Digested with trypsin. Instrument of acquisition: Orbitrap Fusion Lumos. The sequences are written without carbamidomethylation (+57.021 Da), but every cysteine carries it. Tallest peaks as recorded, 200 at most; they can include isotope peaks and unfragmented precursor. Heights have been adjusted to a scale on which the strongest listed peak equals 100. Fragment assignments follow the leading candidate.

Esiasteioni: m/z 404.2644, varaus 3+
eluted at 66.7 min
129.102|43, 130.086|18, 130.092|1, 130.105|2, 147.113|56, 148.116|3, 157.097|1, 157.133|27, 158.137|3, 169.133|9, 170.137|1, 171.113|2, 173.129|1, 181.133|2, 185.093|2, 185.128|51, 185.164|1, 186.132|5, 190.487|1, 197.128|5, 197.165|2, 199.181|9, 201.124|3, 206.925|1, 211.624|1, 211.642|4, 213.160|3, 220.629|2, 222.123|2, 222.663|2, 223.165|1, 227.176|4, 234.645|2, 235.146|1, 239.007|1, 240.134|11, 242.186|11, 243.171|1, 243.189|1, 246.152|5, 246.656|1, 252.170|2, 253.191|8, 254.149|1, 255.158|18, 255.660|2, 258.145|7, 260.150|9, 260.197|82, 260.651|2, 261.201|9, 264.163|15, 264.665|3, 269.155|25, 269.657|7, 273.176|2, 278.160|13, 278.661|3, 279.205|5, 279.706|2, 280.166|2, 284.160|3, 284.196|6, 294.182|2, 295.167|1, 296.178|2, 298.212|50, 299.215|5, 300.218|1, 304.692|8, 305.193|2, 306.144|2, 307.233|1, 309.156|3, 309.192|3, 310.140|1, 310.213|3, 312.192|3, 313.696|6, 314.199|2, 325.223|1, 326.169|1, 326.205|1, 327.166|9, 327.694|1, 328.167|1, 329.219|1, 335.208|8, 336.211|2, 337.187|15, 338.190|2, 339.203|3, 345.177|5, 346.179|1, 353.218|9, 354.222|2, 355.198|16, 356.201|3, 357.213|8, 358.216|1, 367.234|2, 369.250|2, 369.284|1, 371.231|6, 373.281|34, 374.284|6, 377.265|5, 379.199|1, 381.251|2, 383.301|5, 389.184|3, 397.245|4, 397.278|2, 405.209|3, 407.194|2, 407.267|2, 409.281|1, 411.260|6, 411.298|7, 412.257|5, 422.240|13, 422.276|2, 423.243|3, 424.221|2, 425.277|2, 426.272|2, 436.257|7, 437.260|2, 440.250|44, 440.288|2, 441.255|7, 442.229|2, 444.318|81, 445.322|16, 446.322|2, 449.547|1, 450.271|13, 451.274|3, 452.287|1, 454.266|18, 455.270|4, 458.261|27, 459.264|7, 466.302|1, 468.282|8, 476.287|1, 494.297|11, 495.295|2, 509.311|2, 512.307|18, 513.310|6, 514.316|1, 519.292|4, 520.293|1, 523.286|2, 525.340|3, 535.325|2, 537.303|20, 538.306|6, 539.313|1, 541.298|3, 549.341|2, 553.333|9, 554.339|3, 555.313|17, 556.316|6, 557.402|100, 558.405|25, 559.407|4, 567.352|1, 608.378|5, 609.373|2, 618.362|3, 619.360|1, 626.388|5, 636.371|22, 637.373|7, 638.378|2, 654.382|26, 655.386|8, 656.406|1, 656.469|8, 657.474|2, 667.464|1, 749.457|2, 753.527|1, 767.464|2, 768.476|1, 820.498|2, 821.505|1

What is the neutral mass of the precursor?
By the relation M = (m/z − 1.00728) × 3, M is 1209.771 Da.

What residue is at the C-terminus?
K (lysine).

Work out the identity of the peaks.
147.113  y1
260.197  y2
373.281  y3
444.318  y4
222.663  y4^2+
557.402  y5
279.205  y5^2+
656.469  y6
753.527  y7
377.265  y7^2+
258.145  b2
371.231  b3
458.261  b4
555.313  b5
278.160  b5^2+
654.382  b6
327.694  b6^2+
767.464  b7
129.102  y1-18
130.086  y1-17
242.186  y2-18
243.171  y2-17
240.134  b2-18
353.218  b3-18
440.250  b4-18
220.629  b4-18^2+
537.303  b5-18
269.155  b5-18^2+
636.371  b6-18
749.457  b7-18
820.498  b8-18
626.388  a6
157.097  int SP-28
157.133  int LA-28
169.133  int PV-28
173.129  int LS-28
185.093  int SP
185.128  int LA
185.164  int VL-28
197.128  int PV
199.181  int IL-28
201.124  int LS
213.160  int VL
227.176  int IL
284.160  int SPV
284.196  int VLA
298.212  int LAI
310.213  int PVL
329.219  int KLS
381.251  int PVLA
397.245  int LSPV
397.278  int VLAI
411.298  int LAIL
426.272  int KLSP
130.105  y1-18 iso1
148.116  y1 iso1
158.137  int LA-28 iso1
170.137  int PV-28 iso1
186.132  int LA iso1
243.189  y2-18 iso1
261.201  y2 iso1
269.657  b5-18^2+ iso1
278.661  b5^2+ iso1
279.706  y5^2+ iso1
299.215  int LAI iso1
300.218  int LAI iso2
354.222  b3-18 iso1
374.284  y3 iso1
441.255  b4-18 iso1
445.322  y4 iso1
446.322  y4 iso2
459.264  b4 iso1
538.306  b5-18 iso1
539.313  b5-18 iso2
556.316  b5 iso1
558.405  y5 iso1
559.407  y5 iso2
637.373  b6-18 iso1
638.378  b6-18 iso2
655.386  b6 iso1
657.474  y6 iso1
821.505  b8-18 iso1

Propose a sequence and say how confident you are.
{"EKLSPVLAILK": "almost certain"}

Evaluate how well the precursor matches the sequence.
Computed m/z 404.2638, giving +1.4 ppm error.